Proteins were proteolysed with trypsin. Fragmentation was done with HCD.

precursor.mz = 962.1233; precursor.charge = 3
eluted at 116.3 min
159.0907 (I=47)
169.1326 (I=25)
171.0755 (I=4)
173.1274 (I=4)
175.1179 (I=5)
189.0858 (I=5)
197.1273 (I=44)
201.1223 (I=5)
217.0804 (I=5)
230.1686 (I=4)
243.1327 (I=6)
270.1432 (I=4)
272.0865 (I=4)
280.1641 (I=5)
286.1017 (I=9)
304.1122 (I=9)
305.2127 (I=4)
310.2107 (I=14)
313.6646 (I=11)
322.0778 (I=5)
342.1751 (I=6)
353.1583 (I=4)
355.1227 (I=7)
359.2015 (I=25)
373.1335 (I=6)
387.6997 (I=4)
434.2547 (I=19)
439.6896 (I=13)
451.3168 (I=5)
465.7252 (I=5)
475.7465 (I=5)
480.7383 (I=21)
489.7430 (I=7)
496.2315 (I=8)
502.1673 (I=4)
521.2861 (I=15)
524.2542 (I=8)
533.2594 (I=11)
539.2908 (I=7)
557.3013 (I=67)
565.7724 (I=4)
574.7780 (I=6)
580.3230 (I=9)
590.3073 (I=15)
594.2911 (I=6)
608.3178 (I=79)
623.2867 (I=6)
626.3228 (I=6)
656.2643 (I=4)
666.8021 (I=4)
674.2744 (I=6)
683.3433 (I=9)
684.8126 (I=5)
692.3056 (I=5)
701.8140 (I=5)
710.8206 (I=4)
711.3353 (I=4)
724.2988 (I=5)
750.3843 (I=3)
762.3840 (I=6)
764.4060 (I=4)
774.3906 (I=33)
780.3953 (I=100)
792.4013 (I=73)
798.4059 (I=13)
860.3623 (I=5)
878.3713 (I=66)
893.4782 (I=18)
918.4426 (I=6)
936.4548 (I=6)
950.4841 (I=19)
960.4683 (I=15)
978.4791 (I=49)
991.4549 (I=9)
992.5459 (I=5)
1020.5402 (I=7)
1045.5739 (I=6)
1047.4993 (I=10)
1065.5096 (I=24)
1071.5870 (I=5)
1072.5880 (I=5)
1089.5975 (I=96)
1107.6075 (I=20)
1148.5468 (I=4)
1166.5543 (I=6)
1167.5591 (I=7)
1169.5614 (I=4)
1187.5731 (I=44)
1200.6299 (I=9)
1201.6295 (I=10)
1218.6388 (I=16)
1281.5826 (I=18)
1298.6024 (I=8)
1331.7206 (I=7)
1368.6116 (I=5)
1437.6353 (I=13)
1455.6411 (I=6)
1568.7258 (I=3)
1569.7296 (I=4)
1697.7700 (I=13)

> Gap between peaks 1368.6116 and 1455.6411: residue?
Measured gap 87.0295 versus residue mass 87.0320: a match to serine (S).

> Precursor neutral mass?
2883.348 Da = 3 × (m/z − 1.00728).

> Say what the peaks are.
  175.1179 y1 +R
  359.2015 y3 +PS
  557.3013 y5 +PT
  724.2988 y6 +S[Phospho]
  878.3713 y8 +PG
  439.6896 y8^2
  991.4549 y9 +L
  496.2315 y9^2
  1187.5731 y11 +PV
  594.2911 y11^2
  434.2547 b1 +[TMTpro]-E
  521.2861 b2 +S
  608.3178 b3 +S
  792.4013 b5 +PS
  978.4791 b6 +W
  1065.5096 b7 +S
  1166.5543 b8 +T
  1281.5826 b9 +D
  1368.6116 b10 +S
  1455.6411 b11 +S
  1568.7258 b12 +L
  1697.7700 b13 +E
  342.1751 y3-NH3
  539.2908 y5-H2O
  626.3228 y6-H3PO4
  313.6646 y6-H3PO4^2
  683.3433 y7-H3PO4
  780.3953 y8-H3PO4
  860.3623 y8-H2O
  893.4782 y9-H3PO4
  992.5459 y10-H3PO4
  1089.5975 y11-H3PO4
  1169.5614 y11-H2O
  1218.6388 y12-H3PO4
  1298.6024 y12-H2O
  1331.7206 y13-H3PO4
  590.3073 b3-H2O
  774.3906 b5-H2O
  960.4683 b6-H2O
  1047.4993 b7-H2O
  1148.5468 b8-H2O
  1437.6353 b11-H2O
  580.3230 a3
  764.4060 a5
  950.4841 a6
  169.1326 PV-CO internal
  171.0755 ST-H2O internal
  173.1274 SL-CO internal
  189.0858 ST internal
  197.1273 PV internal
  201.1223 SL internal
  217.0804 TD internal
  243.1327 LE internal
  286.1017 STD-H2O internal
  304.1122 STD internal
  310.2107 PVL internal
  322.0778 PGS[Phospho] internal
  674.2744 PSWSTD internal
  159.0907 immonium W
  305.2127 whole tag
  1167.5591 b8 13C
  1569.7296 b12 13C

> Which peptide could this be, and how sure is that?
[TMTpro]-ESSPSWSTDSSLEPVLPGS[Phospho]PTPSR
Est. probability: 98%
Also possible: none found

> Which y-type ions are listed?
y1, y3, y5, y6, y8, y9 and y11.

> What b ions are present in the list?
b1, b2, b3, b5, b6, b7, b8, b9, b10, b11, b12 and b13.